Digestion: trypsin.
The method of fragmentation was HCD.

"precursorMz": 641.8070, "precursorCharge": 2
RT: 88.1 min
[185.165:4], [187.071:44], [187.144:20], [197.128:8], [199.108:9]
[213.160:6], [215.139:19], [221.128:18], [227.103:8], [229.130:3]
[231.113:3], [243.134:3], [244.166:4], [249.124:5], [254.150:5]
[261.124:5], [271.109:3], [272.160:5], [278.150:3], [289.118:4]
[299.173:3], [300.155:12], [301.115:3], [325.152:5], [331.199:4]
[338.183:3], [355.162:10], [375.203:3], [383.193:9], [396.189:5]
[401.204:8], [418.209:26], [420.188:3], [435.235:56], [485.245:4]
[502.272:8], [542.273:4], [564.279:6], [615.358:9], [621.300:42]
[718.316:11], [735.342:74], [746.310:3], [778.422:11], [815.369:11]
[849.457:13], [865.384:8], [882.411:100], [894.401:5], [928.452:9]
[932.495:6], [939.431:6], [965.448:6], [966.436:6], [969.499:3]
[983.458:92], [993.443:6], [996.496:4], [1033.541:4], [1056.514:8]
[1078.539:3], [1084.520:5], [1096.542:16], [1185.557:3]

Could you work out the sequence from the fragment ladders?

The precursor ion (m/z 641.8070, charge 2+) has a neutral mass of 1281.599 Da.

y ions: C-terminus first, starting mass water plus a proton (19.018):
y2 338.183: +319.165 = a gap consistent with R + Y
y3 435.235: +97.052 = P
y4 564.279: +129.044 = E
y5 621.300: +57.021 = G
y6 735.342: +114.042 = N
y7 882.411: +147.069 = F
y8 983.458: +101.047 = T
y9 1096.542: +113.084 = L/I
Last y ion to MH+: 186.06 = a gap consistent with W, or A + D, or E + G

In the b series, reading runs from the N-terminus and begins at a proton (1.007):
b ion 187.071: +186.064 = a gap consistent with W, or A + D, or E + G
b ion 300.155: +113.084 = L/I
b ion 401.204: +101.049 = T

Partial sequence: [186.064]LTFNGEP[319.165]. L = Leu or Ile.

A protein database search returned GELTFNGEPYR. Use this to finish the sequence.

186.064: GE, 186.064 by calculation
319.165: YR, 319.164 by calculation
The peptide's calculated mass is 1281.599 Da.

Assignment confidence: high, 99%
Explained peaks: 338.183 -> y2, 435.235 -> y3, 564.279 -> y4, 621.300 -> y5, 735.342 -> y6, 882.411 -> y7, 983.458 -> y8, 1096.542 -> y9, 187.071 -> b2, 300.155 -> b3, 401.204 -> b4, 418.209 -> y3-NH3, 718.316 -> y6-NH3, 865.384 -> y7-NH3, 965.448 -> y8-H2O, 966.436 -> y8-NH3, 1078.539 -> y9-H2O, 383.193 -> b4-H2O, 272.160 -> a3, 187.144 -> internal-LT-CO, 197.128 -> internal-LT-H2O, 199.108 -> internal-EP-CO, 215.139 -> internal-LT, 221.128 -> internal-TF-CO, 227.103 -> internal-EP, 231.113 -> internal-TF-H2O, 243.134 -> internal-EL, 249.124 -> internal-TF, 261.124 -> internal-PY, 301.115 -> internal-NGE, 420.188 -> internal-TFNG